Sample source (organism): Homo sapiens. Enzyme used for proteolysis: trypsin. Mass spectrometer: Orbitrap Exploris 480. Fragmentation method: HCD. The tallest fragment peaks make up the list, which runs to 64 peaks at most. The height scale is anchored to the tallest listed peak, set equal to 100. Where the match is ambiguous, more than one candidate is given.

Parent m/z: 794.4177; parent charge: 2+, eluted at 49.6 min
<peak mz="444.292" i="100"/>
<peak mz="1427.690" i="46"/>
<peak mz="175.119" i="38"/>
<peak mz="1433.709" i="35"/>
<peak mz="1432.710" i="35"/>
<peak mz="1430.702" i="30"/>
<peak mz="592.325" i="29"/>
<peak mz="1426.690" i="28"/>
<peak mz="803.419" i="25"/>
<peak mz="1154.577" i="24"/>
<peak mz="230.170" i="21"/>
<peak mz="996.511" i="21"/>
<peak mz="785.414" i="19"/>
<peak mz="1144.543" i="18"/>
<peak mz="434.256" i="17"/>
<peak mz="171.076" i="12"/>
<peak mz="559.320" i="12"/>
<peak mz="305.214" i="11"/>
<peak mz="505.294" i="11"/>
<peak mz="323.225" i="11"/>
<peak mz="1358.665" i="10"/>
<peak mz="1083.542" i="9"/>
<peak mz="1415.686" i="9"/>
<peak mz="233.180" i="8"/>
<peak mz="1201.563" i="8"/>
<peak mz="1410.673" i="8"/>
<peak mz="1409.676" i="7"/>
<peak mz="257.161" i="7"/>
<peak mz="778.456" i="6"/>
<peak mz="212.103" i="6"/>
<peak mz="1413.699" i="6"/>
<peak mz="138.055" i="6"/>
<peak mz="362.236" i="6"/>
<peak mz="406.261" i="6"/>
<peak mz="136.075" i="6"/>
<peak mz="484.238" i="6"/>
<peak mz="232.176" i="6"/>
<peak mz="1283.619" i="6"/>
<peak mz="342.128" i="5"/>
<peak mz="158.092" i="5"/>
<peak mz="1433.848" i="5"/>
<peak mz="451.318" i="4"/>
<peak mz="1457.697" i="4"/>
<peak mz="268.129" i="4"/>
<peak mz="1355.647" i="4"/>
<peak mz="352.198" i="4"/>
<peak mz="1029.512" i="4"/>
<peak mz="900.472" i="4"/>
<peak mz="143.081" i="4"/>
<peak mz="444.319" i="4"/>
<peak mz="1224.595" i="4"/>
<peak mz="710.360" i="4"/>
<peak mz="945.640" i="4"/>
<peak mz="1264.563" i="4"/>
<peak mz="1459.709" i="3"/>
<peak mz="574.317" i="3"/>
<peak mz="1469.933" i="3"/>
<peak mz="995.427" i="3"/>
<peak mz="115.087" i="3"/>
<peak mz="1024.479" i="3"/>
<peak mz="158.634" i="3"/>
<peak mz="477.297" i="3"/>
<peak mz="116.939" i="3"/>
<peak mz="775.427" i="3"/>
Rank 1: (+304.21)-EASPNPEDGIVR (99%)
PTMs: a TMTpro tag on the N-terminus
Calculated mass: 1586.8225 Da
Precursor error: -1.0 ppm
Share of listed intensity explained: 51%
Bond coverage: 9 of 11
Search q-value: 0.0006
Protein match: Plexin-B2 (PLXNB2, O15031)
Species: Homo sapiens
Ions assigned:
* 175.119 = y1+
* 444.292 = y4+
* 559.320 = y5+
* 785.414 = y7+
* 996.511 = y9+
* 1083.542 = y10+
* 1154.577 = y11+
* 434.256 = b1+
* 505.294 = b2+
* 592.325 = b3+
* 803.419 = b5+
* 900.472 = b6+
* 1029.512 = b7+
* 1144.543 = b8+
* 1201.563 = b9+
* 158.092 = y1-NH3+
* 257.161 = y2-NH3+
* 574.317 = b3-H2O+
* 406.261 = a1+
* 477.297 = a2+
* 775.427 = a5+
* 212.103 = int(PN)
* 342.128 = int(PED)
* 305.214 = whole tag